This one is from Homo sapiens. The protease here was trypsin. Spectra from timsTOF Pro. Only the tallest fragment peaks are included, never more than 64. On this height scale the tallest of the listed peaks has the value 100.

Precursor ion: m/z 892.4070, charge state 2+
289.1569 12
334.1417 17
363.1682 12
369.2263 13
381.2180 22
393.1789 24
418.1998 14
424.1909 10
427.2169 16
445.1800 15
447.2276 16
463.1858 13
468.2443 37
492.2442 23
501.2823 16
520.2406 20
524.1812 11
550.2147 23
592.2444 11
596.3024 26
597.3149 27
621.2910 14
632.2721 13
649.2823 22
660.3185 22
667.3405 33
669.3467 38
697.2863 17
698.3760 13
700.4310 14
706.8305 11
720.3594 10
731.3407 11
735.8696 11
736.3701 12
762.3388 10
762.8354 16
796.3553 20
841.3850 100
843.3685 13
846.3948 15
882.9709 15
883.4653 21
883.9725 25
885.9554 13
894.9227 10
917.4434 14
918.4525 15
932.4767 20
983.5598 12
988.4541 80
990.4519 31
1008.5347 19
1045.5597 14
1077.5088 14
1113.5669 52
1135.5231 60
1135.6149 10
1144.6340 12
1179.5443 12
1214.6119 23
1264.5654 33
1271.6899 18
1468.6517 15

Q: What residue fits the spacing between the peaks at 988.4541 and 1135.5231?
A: A difference of 147.0690 is observed; it matches phenylalanine (F), residue mass 147.0684.

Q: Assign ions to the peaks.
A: 468.2443: y4, 596.3024: y5 +Q, 667.3405: y6 +A, 841.3850: y7 +C[Propionamide], 988.4541: y8 +F, 1135.5231: y9 +F, 1264.5654: y10 +E, 1468.6517: y12 +GF, 520.2406: b5, 649.2823: b6 +E, 796.3553: b7 +F, 492.2442: a5, 621.2910: a6, 334.1417: int. EGF, 363.1682: int. QSF

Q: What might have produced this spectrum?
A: VSEGFEFFC[Propionamide]AQSFSK (99%)

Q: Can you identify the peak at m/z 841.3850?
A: At m/z 841.3850: y7, corresponding to the last 7 residues (CAQSFSK), charge 1+.

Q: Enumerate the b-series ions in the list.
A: b5, b6 and b7.

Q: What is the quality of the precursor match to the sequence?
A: Error in ppm: +4.0 (calculated m/z 892.4034).